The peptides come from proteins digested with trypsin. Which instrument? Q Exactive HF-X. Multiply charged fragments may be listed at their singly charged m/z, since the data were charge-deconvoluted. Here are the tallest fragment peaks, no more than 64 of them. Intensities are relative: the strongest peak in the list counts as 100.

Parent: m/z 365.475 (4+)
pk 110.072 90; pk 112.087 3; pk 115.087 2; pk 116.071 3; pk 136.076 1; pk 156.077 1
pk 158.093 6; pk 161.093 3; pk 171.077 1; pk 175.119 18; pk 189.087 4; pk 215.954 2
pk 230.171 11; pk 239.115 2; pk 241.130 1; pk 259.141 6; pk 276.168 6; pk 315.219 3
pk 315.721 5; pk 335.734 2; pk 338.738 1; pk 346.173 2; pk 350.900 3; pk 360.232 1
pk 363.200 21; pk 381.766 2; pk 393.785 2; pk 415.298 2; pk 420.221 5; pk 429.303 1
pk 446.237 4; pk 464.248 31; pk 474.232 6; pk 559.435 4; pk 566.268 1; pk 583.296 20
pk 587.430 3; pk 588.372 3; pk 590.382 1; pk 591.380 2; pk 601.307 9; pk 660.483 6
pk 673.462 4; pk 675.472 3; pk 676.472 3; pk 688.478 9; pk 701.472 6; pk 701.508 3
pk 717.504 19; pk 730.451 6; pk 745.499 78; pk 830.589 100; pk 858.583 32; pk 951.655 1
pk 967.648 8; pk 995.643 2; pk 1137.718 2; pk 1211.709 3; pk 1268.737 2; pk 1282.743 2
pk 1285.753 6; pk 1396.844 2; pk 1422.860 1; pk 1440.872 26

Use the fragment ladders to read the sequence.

The precursor has m/z 365.475 and charge 4+, which gives a neutral mass of 1457.871 Da.

In the y series, reading runs from the C-terminus and begins at water plus a proton (19.018):
y1 175.119: +156.101 = R
y2 276.168: +101.049 = T
y3 363.200: +87.032 = S
y4 464.248: +101.048 = T
y5 601.307: +137.059 = H
The whole peptide (MH+) lies 857.57 above the last y ion, matching an open gap

b series, read from the N-terminus, beginning at a proton (1.007):
b1 587.430: +586.423 = K(+229.16) with the terminal +229.16
b2 688.478: +101.048 = T
b3 745.499: +57.021 = G
b4 858.583: +113.084 = L/I
b5 995.643: +137.060 = H

The match is the peptide [TMT6plex]-K[TMT6plex]TGIHTSTR. Its calculated mass is 1457.872 Da. Note that the steps do not separate L from I.

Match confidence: 99%
Identified fragments: y1 (175.119), y2 (276.168), y3 (363.200), y4 (464.248), y5 (601.307), b1 (587.430), b2 (688.478), b3 (745.499), b4 (858.583), b5 (995.643), y1-NH3 (158.093), y2-NH3 (259.141), y3-NH3 (346.173), y4-H2O (446.237), y5-H2O (583.296), b2-H2O 2+ (335.734), a1 (559.435), a2 (660.483), a3 (717.504), a4 (830.589), a5 (967.648), internal TS-CO (161.093), internal TS-H2O (171.077), internal TS (189.087), internal HT (239.115), Imm-H (110.072), Imm-R-NH3 (112.087), whole tag (230.171)